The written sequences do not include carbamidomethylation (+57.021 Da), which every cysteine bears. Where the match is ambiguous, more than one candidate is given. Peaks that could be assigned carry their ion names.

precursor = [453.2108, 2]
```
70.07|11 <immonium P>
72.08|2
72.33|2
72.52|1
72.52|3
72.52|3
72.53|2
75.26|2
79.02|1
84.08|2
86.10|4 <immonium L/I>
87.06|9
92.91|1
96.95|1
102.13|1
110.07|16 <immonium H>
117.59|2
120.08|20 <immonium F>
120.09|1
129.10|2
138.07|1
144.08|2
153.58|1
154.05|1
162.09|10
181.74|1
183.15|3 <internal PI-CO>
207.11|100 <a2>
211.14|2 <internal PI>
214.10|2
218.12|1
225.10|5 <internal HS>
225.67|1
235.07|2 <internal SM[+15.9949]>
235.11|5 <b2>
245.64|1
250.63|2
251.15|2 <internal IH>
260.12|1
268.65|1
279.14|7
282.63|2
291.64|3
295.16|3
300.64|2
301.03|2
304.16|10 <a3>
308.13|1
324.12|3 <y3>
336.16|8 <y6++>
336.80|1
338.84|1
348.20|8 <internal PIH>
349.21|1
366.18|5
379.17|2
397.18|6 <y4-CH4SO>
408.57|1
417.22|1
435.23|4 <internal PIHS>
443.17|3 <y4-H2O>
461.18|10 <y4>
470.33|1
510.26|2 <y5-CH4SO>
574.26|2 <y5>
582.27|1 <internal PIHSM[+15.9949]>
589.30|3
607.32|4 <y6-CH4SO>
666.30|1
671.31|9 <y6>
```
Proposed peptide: SFPIHSM[+15.9949]A (firm)
Molecular formula: C40H60N10O12S | Explained intensity: 71% | Cleavages seen: 4 of 7 | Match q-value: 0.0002 | Species: Nitrospira moscoviensis | Stretches of unproven order: S1-F2, S6-A8

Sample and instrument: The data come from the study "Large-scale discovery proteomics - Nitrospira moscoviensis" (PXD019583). Organism of origin: Nitrospira moscoviensis. The sample: run type: fraction series; strain: M-1; genome: NZ_CP011801.1; material: cells; medium: NOB mineral salts medium with nitrite; setting: membrane bioreactor, steady state; extract: soluble protein fraction, high pH reversed-phase fractionated; fraction: high pH fraction 5. The protease used was trypsin. Instrument | Q Exactive.